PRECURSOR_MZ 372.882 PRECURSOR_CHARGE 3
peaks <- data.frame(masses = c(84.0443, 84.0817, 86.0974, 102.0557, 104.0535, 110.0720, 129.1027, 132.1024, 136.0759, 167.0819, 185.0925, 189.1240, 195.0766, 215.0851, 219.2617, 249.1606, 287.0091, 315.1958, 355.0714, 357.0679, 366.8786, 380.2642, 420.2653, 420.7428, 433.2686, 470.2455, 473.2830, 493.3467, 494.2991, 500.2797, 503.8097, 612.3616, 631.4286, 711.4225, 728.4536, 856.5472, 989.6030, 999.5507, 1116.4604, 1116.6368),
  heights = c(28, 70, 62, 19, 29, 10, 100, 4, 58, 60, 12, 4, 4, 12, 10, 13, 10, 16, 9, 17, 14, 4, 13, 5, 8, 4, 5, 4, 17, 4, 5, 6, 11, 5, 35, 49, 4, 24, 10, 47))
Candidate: EMKVRQRAV, probability 99%
Chemical formula: C46H85N17O13S; Backbone bonds with an ion: 7 of 8; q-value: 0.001
Fragment ions:
  84.0443 immonium E-H2O
  84.0817 immonium K-NH3
  102.0557 a1
  104.0535 immonium M
  189.1240 y2
  315.1958 y5++
  366.8786 precursor-H2O+++
  420.2653 y7-NH3++
  470.2455 b4-H2O
  473.2830 y4
  494.2991 y8++
  500.2797 b8++
  612.3616 y5-NH3
  711.4225 y6-NH3
  728.4536 y6
  856.5472 y7
  999.5507 b8
  1116.6368 precursor

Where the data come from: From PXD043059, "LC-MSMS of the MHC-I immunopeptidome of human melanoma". The sample comes from Homo sapiens. The sample: extract: MHC class I immunoprecipitated peptides. No protease digestion was performed before the peptides were measured. Spectra were acquired on orbitrap.